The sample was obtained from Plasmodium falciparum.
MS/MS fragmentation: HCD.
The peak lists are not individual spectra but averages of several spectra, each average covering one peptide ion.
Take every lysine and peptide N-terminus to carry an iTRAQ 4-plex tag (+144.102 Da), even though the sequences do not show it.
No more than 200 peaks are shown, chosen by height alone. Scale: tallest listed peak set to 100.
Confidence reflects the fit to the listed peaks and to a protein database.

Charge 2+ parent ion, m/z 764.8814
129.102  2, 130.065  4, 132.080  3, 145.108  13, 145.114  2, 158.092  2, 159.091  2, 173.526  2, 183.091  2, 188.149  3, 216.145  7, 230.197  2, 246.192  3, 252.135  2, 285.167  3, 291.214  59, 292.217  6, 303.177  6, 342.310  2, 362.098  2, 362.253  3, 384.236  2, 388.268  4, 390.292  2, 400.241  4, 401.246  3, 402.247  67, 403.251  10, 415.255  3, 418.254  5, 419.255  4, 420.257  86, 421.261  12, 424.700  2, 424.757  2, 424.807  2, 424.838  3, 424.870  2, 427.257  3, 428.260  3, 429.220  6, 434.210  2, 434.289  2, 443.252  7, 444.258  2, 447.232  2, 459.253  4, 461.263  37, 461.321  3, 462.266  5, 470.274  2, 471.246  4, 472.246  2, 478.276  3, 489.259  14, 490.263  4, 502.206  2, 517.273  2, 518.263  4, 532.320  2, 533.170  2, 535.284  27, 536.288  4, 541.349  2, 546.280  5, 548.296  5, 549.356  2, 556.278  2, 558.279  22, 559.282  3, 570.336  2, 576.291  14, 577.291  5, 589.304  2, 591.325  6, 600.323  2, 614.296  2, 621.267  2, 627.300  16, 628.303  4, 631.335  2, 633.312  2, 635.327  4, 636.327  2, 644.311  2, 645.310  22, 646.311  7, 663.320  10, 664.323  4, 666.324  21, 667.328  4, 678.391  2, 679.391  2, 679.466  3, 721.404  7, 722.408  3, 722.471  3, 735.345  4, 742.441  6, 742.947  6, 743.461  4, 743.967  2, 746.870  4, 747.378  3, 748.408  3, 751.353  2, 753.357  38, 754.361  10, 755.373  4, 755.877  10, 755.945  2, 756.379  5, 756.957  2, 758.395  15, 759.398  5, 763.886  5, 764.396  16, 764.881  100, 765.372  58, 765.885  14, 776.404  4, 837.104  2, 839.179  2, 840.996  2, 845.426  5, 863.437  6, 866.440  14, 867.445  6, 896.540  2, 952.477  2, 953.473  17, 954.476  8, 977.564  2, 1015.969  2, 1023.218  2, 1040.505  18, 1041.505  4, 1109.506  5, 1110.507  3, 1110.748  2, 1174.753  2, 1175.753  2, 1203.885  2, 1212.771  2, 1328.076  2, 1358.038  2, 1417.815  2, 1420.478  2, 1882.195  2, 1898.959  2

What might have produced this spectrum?
ASWSSLSMDEK
Probability correct: 99%

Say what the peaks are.
291.214 [y1] | 420.257 [y2] | 535.284 [y3] | 666.324 [y4] | 753.357 [y5] | 866.440 [y6] | 953.473 [y7] | 1040.505 [y8] | 216.145 [b1] | 303.177 [b2] | 489.259 [b3] | 576.291 [b4] | 663.320 [b5] | 776.404 [b6] | 863.437 [b7] | 1109.506 [b9] | 402.247 [y2-H2O] | 517.273 [y3-H2O] | 735.345 [y5-H2O] | 285.167 [b2-H2O] | 471.246 [b3-H2O] | 558.279 [b4-H2O] | 645.310 [b5-H2O] | 758.395 [b6-H2O] | 845.426 [b7-H2O] | 188.149 [a1] | 461.263 [a3] | 548.296 [a4] | 635.327 [a5] | 748.408 [a6] | 755.877 [parent-H2O^2] | 764.881 [parent^2] | 159.091 [imm(W)] | 145.108 [whole tag] | 292.217 [y1 iso1] | 403.251 [y2-H2O iso1] | 421.261 [y2 iso1] | 462.266 [a3 iso1] | 472.246 [b3-H2O iso1] | 490.263 [b3 iso1] | 536.288 [y3 iso1] | 559.282 [b4-H2O iso1] | 577.291 [b4 iso1] | 636.327 [a5 iso1] | 646.311 [b5-H2O iso1] | 664.323 [b5 iso1] | 667.328 [y4 iso1] | 754.361 [y5 iso1] | 755.373 [y5 iso2] | 756.379 [parent-H2O^2 iso1] | 759.398 [b6-H2O iso1] | 765.372 [parent^2 iso1] | 765.885 [parent^2 iso2] | 867.445 [y6 iso1] | 954.476 [y7 iso1] | 1041.505 [y8 iso1] | 1110.507 [b9 iso1]

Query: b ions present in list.
b1, b2, b3, b4, b5, b6, b7 and b9.

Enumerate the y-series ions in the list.
y1, y2, y3, y4, y5, y6, y7 and y8.

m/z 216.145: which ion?
mz=216.145; ion=b1; description=the first residue (A), charge 1+